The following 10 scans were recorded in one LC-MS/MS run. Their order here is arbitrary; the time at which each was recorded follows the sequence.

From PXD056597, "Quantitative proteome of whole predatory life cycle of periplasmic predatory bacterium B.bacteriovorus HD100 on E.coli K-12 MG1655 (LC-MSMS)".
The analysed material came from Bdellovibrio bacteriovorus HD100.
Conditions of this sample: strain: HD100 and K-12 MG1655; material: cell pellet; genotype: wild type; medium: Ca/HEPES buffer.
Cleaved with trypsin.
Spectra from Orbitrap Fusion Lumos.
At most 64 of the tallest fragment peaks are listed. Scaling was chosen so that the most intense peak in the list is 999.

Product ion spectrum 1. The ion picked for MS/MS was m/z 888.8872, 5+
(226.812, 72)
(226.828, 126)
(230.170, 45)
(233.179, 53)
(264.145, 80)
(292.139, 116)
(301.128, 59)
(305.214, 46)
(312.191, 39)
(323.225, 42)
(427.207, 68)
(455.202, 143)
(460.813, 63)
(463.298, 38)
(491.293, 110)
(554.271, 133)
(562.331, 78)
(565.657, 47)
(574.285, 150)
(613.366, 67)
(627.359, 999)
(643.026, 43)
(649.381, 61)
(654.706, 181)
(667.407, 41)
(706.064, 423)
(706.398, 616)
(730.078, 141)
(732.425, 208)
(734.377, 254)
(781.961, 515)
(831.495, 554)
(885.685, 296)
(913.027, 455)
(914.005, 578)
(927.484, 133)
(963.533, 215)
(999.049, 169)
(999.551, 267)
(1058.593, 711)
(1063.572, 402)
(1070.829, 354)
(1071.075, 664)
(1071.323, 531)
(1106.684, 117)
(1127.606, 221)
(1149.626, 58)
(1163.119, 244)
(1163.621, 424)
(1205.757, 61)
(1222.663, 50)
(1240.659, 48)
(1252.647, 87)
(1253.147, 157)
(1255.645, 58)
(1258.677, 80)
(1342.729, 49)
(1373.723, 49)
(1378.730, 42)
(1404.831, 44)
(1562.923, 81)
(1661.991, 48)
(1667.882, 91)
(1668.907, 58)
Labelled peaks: 460.813 -> y5++ | 1106.684 -> y7 +GE | 1205.757 -> y8 +V | 667.407 -> y9++ +Q | 1562.923 -> y12 +GTA | 781.961 -> y12++ | 1661.991 -> y13 +V | 831.495 -> y13++ | 913.027 -> y14++ +Y | 654.706 -> y15+++ +H | 1058.593 -> y17++ +PG | 706.064 -> y17+++ | 1222.663 -> y20++ +EQA | 491.293 -> b1 +[TMTpro]-W | 562.331 -> b2 +A | 734.377 -> b4 +GD | 627.359 -> b6++ +SK[TMTpro] | 732.425 -> b8++ +PL | 914.005 -> b11++ +TFD | 963.533 -> b12++ +V | 999.049 -> b13++ +A | 1063.572 -> b14++ +E | 1127.606 -> b15++ +Q | 1163.119 -> b16++ +A | 1667.882 -> b26++ | 1149.626 -> y19-NH3++ | 463.298 -> a1 | 292.139 -> internal PGH | 301.128 -> internal HY | 312.191 -> internal PLT | 455.202 -> internal PGHY | 554.271 -> internal PGHYV | 574.285 -> internal PLTFD | 305.214 -> intact tag | 706.398 -> y17+++ isotope | 999.551 -> b13++ isotope | 1163.621 -> b16++ isotope
Candidate: [TMTpro]-WAGDSK[TMTpro]PLTFDVAEQAPGHYVGTAQVGETVIK[TMTpro]R (confidence 99%)
Recorded at 75.2 min

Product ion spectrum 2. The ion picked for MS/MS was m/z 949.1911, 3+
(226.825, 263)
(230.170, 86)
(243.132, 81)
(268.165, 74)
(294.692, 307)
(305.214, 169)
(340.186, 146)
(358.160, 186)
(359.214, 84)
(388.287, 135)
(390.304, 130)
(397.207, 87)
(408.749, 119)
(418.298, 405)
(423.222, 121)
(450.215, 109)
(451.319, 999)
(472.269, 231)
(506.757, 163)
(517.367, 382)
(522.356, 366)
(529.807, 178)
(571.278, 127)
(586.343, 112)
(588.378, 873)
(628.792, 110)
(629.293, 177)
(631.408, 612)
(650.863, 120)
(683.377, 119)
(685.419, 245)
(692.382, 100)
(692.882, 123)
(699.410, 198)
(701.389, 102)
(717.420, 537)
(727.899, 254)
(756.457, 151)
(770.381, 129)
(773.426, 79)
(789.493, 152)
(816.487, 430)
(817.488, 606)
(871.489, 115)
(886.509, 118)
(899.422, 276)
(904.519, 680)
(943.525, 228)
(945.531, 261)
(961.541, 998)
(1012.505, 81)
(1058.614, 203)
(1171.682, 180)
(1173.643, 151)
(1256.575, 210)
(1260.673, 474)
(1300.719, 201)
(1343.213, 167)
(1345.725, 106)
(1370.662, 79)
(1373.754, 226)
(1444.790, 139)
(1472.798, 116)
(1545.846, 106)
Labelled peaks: 451.319 -> y1 +K[TMTpro] | 588.378 -> y2 +H | 294.692 -> y2++ | 717.420 -> y3 +E | 359.214 -> y3++ | 816.487 -> y4 +V | 408.749 -> y4++ | 945.531 -> y5 +E | 529.807 -> y6++ +L | 1173.643 -> y7 +D | 1260.673 -> y8 +S | 1373.754 -> y9 +I | 1444.790 -> y10 +A | 1545.846 -> y11 +T | 773.426 -> y11++ | 418.298 -> b1 +[TMTpro]-L | 517.367 -> b2 +V | 631.408 -> b3 +N | 817.488 -> b4 +W | 904.519 -> b5 +S | 961.541 -> b6 +G | 1171.682 -> b8 +PL | 1300.719 -> b9 +E | 1472.798 -> b11 +TA | 699.410 -> y3-H2O | 886.509 -> b5-H2O | 390.304 -> a1 | 789.493 -> a4 | 243.132 -> internal LE | 268.165 -> internal GPL | 340.186 -> internal PLE | 358.160 -> internal DLE | 397.207 -> internal GPLE | 305.214 -> intact tag
Candidate: [TMTpro]-LVNWSGPLETAISDLEVEHK[TMTpro] (confidence 99%)
Looks chimeric with: [TMTpro]-M[Oxidation]GNFELEDLMTSALTDAYAK[TMTpro] [z=3] - 522.356 -> y2 | 685.419 -> y3 | 756.457 -> y4 | 770.381 -> b4 | 871.489 -> y5 | 899.422 -> b5 | 1012.505 -> b6 | 1256.575 -> b8
Recorded at 92.3 min

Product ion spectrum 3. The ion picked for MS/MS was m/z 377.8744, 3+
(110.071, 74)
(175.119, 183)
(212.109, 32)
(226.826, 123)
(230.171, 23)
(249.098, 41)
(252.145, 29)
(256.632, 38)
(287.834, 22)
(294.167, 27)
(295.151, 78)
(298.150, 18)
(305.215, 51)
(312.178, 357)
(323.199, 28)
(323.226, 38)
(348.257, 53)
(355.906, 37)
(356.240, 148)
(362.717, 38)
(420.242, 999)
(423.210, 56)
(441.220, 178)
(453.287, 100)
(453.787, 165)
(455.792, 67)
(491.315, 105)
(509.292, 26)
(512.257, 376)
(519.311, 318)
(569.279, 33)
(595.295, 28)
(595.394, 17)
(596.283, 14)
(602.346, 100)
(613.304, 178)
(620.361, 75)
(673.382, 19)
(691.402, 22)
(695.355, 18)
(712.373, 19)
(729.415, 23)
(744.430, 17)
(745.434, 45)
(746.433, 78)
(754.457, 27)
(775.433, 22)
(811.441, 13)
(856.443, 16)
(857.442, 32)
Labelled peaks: 175.119 -> y1 +R | 312.178 -> y2 +H | 441.220 -> y3 +E | 512.257 -> y4 +A | 256.632 -> y4++ | 613.304 -> y5 +T | 712.373 -> y6 +V | 420.242 -> b1 +[TMTpro]-D | 519.311 -> b2 +V | 620.361 -> b3 +T | 294.167 -> y2-H2O | 295.151 -> y2-NH3 | 423.210 -> y3-H2O | 212.109 -> y3-H2O++ | 595.295 -> y5-H2O | 596.283 -> y5-NH3 | 298.150 -> y5-H2O++ | 602.346 -> b3-H2O | 673.382 -> b4-H2O | 491.315 -> a2 | 110.071 -> imm(H) | 305.215 -> intact tag
Candidate: [TMTpro]-DVTAEHR (confidence 99%)
Recorded at 23.8 min

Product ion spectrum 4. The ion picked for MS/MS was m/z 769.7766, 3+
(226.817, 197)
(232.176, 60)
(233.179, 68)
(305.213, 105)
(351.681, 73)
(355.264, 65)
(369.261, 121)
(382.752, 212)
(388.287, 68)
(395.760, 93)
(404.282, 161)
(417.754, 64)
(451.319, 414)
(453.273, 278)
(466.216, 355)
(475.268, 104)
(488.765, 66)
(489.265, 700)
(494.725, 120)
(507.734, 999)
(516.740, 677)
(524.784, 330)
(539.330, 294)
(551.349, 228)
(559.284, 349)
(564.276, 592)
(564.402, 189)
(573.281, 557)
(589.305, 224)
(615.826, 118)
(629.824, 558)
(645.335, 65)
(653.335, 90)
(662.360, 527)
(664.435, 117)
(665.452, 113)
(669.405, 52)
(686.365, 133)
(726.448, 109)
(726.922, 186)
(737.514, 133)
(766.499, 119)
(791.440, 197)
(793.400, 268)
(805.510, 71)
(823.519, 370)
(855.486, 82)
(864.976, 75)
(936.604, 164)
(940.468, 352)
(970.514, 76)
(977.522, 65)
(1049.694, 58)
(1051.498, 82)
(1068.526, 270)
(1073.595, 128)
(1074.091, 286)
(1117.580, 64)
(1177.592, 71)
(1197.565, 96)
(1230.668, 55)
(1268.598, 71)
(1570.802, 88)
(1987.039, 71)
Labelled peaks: 451.319 -> y1 +K[TMTpro] | 564.402 -> y2 +L | 665.452 -> y3 +T | 766.499 -> y4 +T | 823.519 -> y5 +G | 936.604 -> y6 +L | 1049.694 -> y7 +I | 351.681 -> b3++ +[TMTpro]-EMH | 466.216 -> b6++ +GGD | 516.740 -> b7++ +T | 573.281 -> b8++ +I | 629.824 -> b9++ +I | 686.365 -> b10++ +I | 805.510 -> y5-H2O | 507.734 -> b7-H2O++ | 564.276 -> b8-H2O++ | 305.213 -> intact tag
Candidate: [TMTpro]-EMHGGDTIIILGTTLK[TMTpro] (confidence 99%)
Looks chimeric with: [TMTpro]-K[TMTpro]PQDLFDEFAGK[TMTpro] [z=3] - 726.448 -> y4 | 855.486 -> y5 | 970.514 -> y6 | 1117.580 -> y7 | 1230.668 -> y8 | 1570.802 -> y11
Recorded at 81.2 min

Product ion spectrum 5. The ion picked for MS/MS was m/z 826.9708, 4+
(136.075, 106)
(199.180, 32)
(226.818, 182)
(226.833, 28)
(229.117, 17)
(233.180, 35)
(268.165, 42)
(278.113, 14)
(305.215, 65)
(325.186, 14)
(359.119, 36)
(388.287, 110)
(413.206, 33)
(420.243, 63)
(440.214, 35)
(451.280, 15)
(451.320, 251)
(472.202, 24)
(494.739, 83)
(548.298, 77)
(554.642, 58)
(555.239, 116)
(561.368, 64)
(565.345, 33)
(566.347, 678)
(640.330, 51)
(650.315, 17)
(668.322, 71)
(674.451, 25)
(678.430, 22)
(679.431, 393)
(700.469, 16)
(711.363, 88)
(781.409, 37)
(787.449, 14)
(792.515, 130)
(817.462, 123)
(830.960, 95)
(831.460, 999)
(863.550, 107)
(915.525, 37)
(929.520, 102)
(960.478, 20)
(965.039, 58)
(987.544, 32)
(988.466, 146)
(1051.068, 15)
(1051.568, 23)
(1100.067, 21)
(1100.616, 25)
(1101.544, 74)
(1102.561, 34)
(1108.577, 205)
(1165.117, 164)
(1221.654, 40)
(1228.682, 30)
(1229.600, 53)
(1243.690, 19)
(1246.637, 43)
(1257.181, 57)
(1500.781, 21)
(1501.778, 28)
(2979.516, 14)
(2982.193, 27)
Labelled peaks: 451.320 -> y1 +K[TMTpro] | 566.347 -> y2 +D | 679.431 -> y3 +I | 792.515 -> y4 +L | 863.550 -> y5 +A | 420.243 -> b1 +[TMTpro]-D | 548.298 -> b3 +GA | 711.363 -> b4 +Y | 988.466 -> b6 +NY | 1101.544 -> b7 +L | 1229.600 -> b8 +Q | 831.460 -> b9++ +K[TMTpro] | 929.520 -> b11++ +PV | 965.039 -> b12++ +A | 1051.068 -> b14++ +GD | 1108.577 -> b15++ +D | 1165.117 -> b16++ +L | 1221.654 -> b17++ +L | 1257.181 -> b18++ +A | 1100.067 -> b15-NH3++ | 960.478 -> a6 | 229.117 -> internal DL | 268.165 -> internal PVA | 278.113 -> internal YN | 325.186 -> internal PVAG | 359.119 -> internal AGDD | 440.214 -> internal PVAGD | 555.239 -> internal PVAGDD | 561.368 -> internal QK[TMTpro] | 674.451 -> internal LQK[TMTpro] | 700.469 -> internal K[TMTpro]PVA | 136.075 -> imm(Y) | 305.215 -> intact tag | 1051.568 -> b14++ isotope
Candidate: [TMTpro]-DGAYNYLQK[TMTpro]PVAGDDLLALIDK[TMTpro] (confidence 99%)
Recorded at 89.1 min

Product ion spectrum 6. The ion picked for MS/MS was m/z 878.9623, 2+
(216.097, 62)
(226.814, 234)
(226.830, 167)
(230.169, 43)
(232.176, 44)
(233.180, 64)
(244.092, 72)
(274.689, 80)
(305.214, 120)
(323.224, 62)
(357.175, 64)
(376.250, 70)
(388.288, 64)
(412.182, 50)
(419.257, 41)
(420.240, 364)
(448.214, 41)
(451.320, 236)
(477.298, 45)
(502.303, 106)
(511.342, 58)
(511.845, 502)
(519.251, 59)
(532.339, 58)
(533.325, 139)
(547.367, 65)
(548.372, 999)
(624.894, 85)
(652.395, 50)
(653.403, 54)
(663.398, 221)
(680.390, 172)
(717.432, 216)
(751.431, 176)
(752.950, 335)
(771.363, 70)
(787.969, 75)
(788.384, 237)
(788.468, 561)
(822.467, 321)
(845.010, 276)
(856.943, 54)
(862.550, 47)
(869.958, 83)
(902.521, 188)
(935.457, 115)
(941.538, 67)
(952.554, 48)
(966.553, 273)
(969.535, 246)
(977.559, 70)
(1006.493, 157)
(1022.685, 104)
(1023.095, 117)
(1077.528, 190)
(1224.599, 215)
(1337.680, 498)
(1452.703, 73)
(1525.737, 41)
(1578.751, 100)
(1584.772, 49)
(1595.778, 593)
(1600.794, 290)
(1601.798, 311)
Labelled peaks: 448.214 -> y4 | 519.251 -> y5 +A | 788.384 -> y8 +PAT | 935.457 -> y9 +F | 1006.493 -> y10 +A | 1077.528 -> y11 +A | 1224.599 -> y12 +F | 1337.680 -> y13 +L | 420.240 -> b1 +[TMTpro]-D | 533.325 -> b2 +L | 680.390 -> b3 +F | 751.431 -> b4 +A | 822.467 -> b5 +A | 969.535 -> b6 +F | 771.363 -> y8-NH3 | 652.395 -> a3 | 941.538 -> a6 | 869.958 -> prec-H2O++ | 216.097 -> internal AGS | 305.214 -> intact tag
Candidate: [TMTpro]-DLFAAFPATAGSER (confidence 99%)
Recorded at 80.8 min

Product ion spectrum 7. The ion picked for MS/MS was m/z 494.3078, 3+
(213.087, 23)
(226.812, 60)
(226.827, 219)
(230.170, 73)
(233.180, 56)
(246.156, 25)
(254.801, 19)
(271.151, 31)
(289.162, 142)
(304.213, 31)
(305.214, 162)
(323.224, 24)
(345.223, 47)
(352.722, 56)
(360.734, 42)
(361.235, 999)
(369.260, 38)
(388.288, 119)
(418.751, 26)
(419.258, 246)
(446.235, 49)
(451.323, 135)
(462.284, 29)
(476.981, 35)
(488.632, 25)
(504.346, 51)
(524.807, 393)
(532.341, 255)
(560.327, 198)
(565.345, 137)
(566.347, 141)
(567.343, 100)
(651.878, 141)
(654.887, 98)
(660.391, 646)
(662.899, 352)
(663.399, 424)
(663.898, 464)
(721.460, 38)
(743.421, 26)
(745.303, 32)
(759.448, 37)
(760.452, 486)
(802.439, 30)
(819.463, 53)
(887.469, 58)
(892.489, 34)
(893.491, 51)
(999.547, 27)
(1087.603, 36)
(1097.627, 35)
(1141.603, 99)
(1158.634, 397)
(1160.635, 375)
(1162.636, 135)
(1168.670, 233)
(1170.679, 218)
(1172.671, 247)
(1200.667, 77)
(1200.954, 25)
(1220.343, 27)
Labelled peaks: 451.323 -> y1 +K[TMTpro] | 304.213 -> y2++ +R | 721.460 -> y3 +N | 361.235 -> y3++ | 418.751 -> y4++ +D | 419.258 -> b1 +[TMTpro]-N | 532.341 -> b2 +L | 760.452 -> b4 +ID | 352.722 -> y3-NH3++ | 819.463 -> y4-NH3 | 743.421 -> b4-NH3 | 504.346 -> a2 | 488.632 -> prec-NH3+++ | 305.214 -> intact tag
Candidate: [TMTpro]-NLIDNRK[TMTpro] (confidence 98%)
Recorded at 44.9 min

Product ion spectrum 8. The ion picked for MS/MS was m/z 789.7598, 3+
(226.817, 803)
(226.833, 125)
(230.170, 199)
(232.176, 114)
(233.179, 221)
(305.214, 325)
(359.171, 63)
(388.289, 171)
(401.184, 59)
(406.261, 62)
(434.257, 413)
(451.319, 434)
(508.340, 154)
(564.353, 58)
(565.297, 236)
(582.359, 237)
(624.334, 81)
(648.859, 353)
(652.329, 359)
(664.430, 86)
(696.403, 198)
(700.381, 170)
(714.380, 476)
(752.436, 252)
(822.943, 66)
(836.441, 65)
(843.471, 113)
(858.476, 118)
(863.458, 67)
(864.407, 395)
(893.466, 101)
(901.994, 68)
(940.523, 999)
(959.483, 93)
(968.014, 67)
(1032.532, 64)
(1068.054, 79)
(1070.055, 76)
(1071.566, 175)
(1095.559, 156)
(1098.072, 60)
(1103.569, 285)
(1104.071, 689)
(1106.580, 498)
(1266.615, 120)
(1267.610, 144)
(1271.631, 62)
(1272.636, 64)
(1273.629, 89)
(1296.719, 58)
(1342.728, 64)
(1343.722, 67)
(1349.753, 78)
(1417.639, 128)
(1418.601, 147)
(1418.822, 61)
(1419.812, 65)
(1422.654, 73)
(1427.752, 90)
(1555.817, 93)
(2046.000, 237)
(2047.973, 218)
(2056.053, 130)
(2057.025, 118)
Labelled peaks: 451.319 -> y1 +K[TMTpro] | 582.359 -> y2 +M | 696.403 -> y3 +N | 843.471 -> y4 +F | 940.523 -> y5 +P | 1071.566 -> y6 +M | 752.436 -> y7++ +K[TMTpro] | 858.476 -> y9++ +PD | 901.994 -> y10++ +S | 434.257 -> b1 +[TMTpro]-E | 565.297 -> b2 +M | 652.329 -> b3 +S | 864.407 -> b5 +PD | 1296.719 -> b6 +K[TMTpro] | 648.859 -> b6++ | 1427.752 -> b7 +M | 714.380 -> b7++ | 836.441 -> b9++ +PF | 893.466 -> b10++ +N | 564.353 -> y2-H2O | 406.261 -> a1 | 624.334 -> a3 | 359.171 -> internal PFN | 305.214 -> intact tag
Candidate: [TMTpro]-EMSPDK[TMTpro]MPFNMK[TMTpro] (confidence 99%)
Recorded at 70.9 min

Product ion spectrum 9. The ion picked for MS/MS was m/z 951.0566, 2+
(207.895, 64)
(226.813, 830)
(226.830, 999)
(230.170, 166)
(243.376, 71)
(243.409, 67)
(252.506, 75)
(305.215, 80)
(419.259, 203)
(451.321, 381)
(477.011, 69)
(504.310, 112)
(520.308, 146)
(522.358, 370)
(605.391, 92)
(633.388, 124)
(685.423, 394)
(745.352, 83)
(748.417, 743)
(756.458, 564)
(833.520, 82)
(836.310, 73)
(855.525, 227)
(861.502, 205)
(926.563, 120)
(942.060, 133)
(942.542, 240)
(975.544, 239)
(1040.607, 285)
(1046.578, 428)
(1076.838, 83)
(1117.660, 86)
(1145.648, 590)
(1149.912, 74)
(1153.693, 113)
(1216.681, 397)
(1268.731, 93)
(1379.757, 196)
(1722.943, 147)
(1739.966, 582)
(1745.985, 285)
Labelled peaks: 451.321 -> y1 +K[TMTpro] | 522.358 -> y2 +A | 685.423 -> y3 +Y | 756.458 -> y4 +A | 855.525 -> y5 +V | 926.563 -> y6 +A | 1040.607 -> y7 +N | 1153.693 -> y8 +L | 1268.731 -> y9 +D | 419.259 -> b1 +[TMTpro]-N | 520.308 -> b2 +T | 633.388 -> b3 +L | 748.417 -> b4 +D | 861.502 -> b5 +L | 975.544 -> b6 +N | 1046.578 -> b7 +A | 1145.648 -> b8 +V | 1216.681 -> b9 +A | 1379.757 -> b10 +Y | 605.391 -> a3 | 1117.660 -> a8 | 942.060 -> prec-H2O++ | 942.542 -> prec-NH3++ | 305.215 -> intact tag
Candidate: [TMTpro]-NTLDLNAVAYAK[TMTpro] (confidence 99%)
Recorded at 71.7 min

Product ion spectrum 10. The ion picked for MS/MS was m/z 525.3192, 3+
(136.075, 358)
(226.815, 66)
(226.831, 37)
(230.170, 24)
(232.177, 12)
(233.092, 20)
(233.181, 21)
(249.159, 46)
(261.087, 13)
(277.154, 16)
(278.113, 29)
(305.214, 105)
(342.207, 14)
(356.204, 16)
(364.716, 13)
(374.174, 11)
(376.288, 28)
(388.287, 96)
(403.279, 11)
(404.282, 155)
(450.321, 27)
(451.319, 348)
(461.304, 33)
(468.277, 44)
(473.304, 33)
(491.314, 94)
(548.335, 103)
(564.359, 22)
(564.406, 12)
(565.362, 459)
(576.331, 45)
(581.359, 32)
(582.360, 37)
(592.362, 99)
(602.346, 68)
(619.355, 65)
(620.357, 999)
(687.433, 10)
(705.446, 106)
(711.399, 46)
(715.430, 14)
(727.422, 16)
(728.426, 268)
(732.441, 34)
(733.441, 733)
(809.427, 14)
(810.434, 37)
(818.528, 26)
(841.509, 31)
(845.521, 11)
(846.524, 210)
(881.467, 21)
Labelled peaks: 451.319 -> y1 +K[TMTpro] | 565.362 -> y2 +N | 728.426 -> y3 +Y | 364.716 -> y3++ | 841.509 -> y4 +L | 404.282 -> b1 +[TMTpro]-V | 491.314 -> b2 +S | 620.357 -> b3 +E | 733.441 -> b4 +I | 846.524 -> b5 +L | 548.335 -> y2-NH3 | 711.399 -> y3-NH3 | 356.204 -> y3-NH3++ | 473.304 -> b2-H2O | 602.346 -> b3-H2O | 715.430 -> b4-H2O | 376.288 -> a1 | 592.362 -> a3 | 705.446 -> a4 | 818.528 -> a5 | 249.159 -> internal LY-CO | 277.154 -> internal LY | 278.113 -> internal YN | 136.075 -> imm(Y) | 305.214 -> intact tag
Candidate: [TMTpro]-VSEILYNK[TMTpro] (confidence 99%)
Recorded at 70.0 min